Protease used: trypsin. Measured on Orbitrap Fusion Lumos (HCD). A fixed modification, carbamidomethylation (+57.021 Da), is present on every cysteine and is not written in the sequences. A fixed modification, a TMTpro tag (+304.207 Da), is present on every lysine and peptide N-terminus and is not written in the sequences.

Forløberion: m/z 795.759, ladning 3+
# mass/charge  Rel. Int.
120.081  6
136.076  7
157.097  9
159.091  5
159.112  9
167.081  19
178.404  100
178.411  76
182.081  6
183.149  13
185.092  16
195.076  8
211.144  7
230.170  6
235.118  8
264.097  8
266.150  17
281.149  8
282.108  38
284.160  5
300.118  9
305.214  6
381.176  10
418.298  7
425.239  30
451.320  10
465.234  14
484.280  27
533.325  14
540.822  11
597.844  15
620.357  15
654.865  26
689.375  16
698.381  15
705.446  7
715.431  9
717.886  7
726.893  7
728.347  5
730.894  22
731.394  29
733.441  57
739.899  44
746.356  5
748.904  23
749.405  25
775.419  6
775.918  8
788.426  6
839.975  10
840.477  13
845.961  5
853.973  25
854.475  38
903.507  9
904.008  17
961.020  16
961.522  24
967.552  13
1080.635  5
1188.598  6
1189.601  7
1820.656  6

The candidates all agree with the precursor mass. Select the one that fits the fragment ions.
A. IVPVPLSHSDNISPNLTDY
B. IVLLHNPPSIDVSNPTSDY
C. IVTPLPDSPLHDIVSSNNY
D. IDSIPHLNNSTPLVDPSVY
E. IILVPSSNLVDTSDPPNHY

Candidate D, IDSIPHLNNSTPLVDPSVY. Match counts for b and y ions: 2 for A, 2 for B, 2 for C, 18 for D and 2 for E.

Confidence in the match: 0.99
Assigned peaks: imm Y 136.076; y1 182.081; int PSV-H2O 266.150; y2 281.149; int DPS-H2O 282.108; int PSV 284.160; int DPS 300.118; intact tag 305.214; b1 418.298; int PLVD 425.239; y4 465.234; b6^2+ 484.280; b2 533.325; b7^2+ 540.822; b8^2+ 597.844; b3 620.357; b9^2+ 654.865; b10-H2O^2+ 689.375; b10^2+ 698.381; a4 705.446; b4-H2O 715.431; b4 733.441; b11-H2O^2+ 739.899; b11^2+ 748.904; b11^2+ isotope 749.405; b12-H2O^2+ 788.426; b13^2+ 853.973; b13^2+ isotope 854.475; b14^2+ 903.507; b14^2+ isotope 904.008; b15^2+ 961.020; b15^2+ isotope 961.522; b6 967.552; b7 1080.635